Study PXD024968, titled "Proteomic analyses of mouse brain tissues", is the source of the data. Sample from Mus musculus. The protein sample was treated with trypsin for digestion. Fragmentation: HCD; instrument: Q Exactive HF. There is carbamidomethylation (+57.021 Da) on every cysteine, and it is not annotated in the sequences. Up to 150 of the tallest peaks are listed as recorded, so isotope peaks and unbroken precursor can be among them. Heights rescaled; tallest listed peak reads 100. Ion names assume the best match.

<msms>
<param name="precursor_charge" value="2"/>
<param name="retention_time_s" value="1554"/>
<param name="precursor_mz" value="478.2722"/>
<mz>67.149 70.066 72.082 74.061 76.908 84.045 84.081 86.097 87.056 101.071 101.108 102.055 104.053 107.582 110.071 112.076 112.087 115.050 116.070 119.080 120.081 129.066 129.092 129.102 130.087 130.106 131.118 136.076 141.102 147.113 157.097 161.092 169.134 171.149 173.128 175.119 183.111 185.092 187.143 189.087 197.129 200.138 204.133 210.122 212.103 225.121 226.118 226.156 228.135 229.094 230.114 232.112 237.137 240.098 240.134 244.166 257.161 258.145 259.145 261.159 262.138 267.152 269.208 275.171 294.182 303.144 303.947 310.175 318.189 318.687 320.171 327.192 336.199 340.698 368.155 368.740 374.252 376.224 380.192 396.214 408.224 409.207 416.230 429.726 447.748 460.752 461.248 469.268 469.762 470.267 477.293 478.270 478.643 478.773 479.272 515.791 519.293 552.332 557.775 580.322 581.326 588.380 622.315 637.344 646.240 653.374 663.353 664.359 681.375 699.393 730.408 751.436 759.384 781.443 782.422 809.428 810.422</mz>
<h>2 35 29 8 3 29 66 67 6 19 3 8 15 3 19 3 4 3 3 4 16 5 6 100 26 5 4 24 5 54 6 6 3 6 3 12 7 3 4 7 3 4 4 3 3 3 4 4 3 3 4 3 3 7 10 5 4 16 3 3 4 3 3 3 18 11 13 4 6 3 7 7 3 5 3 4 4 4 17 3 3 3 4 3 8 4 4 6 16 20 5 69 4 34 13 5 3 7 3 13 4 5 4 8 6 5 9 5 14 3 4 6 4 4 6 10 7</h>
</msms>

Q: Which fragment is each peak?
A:
74.061: immonium T
84.045: immonium Q-17
84.081: immonium K-17
86.097: immonium L/I
101.071: immonium Q
101.108: immonium K
112.087: immonium R-17
120.081: immonium F
129.102: y1-18
130.087: y1-17
130.106: y1-18 iso1
136.076: immonium Y
147.113: y1
257.161: y2-18
258.145: y2-17
259.145: y2-17 iso1
275.171: y2
303.144: b2-17
310.175: y5-17^2+
320.171: b2
376.224: y3
396.214: b6-18^2+
416.230: b3-17
469.268: prec-18^2+
469.762: prec-17^2+
478.270: prec^2+
478.773: prec^2+ iso1
479.272: prec^2+ iso2
552.332: a4
580.322: b4
581.326: b4 iso1
653.374: a5
663.353: b5-18
664.359: b5-18 iso1
681.375: b5
809.428: b6

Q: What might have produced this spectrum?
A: YRLFTQK (strong)

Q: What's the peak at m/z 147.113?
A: Peak m/z 147.113 -> y1: the last residue (K), charge 1+.